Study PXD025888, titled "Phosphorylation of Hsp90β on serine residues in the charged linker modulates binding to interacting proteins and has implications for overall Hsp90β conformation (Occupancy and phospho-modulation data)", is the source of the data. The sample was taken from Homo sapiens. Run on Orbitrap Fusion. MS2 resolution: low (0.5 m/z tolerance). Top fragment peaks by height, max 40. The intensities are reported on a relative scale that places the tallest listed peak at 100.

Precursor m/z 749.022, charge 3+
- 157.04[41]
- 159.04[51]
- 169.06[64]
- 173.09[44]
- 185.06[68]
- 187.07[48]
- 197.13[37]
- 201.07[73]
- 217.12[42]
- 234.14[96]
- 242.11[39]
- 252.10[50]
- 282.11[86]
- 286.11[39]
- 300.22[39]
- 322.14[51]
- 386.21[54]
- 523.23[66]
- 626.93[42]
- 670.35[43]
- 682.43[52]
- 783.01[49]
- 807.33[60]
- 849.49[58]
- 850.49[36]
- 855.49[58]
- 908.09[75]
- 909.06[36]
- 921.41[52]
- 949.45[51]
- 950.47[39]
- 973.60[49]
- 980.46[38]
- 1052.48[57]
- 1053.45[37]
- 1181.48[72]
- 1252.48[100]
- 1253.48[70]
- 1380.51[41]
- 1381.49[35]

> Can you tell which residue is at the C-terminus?
Arginine (R)

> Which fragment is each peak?
a2 = 159.04, b2-H2O = 169.06, y1 = 185.06, b2 = 187.07, b3-H2O or y2-NH3 = 282.11, b3 = 300.22, y3 = 386.21, y4 = 523.23, y10++ = 626.93, y5 = 670.35, y13++ = 783.01, y6 = 807.33, y15++ = 908.09, y7 = 921.41, y16++ = 973.60, y8 = 1052.48, y8 M+1 = 1053.45, y9 = 1181.48, y10 = 1252.48, y10 M+1 = 1253.48, y11 = 1380.51, y11 M+1 = 1381.49

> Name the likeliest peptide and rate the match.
{"VSIMSYALQAEMNHFHSNR(+10)": 0.99}

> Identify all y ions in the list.
y1, y3, y4, y5, y6, y7, y8, y9, y10, y11, y13, y15 and y16.